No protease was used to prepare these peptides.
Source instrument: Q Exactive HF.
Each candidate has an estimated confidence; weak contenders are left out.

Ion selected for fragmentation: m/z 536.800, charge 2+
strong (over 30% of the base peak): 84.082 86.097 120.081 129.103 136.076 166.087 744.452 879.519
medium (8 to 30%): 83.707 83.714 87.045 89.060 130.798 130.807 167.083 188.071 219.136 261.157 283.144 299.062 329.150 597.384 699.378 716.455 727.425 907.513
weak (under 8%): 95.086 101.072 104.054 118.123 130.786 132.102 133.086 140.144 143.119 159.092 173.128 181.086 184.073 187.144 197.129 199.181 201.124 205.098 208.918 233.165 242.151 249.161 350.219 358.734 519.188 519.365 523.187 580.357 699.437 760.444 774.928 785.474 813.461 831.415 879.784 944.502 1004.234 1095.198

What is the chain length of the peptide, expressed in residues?
Residue count: 8.

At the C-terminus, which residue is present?
F, that is, phenylalanine.

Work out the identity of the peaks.
166.087 (y1) | 329.150 (y2) | 831.415 (y6) | 944.502 (y7) | 597.384 (b5) | 744.452 (b6) | 907.513 (b7) | 580.357 (b5-NH3) | 727.425 (b6-NH3) | 716.455 (a6) | 879.519 (a7) | 84.082 (imm K-NH3) | 86.097 (imm L/I) | 101.072 (imm Q) | 120.081 (imm F) | 136.076 (imm Y)

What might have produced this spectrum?
KIRQAFYF
Reliability: confident, 99%

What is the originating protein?
Structural maintenance of chromosomes protein 4 (SMC4, Q9NTJ3), residues 703 to 710.

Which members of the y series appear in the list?
y1, y2, y6 and y7.

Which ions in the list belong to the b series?
b5, b6 and b7.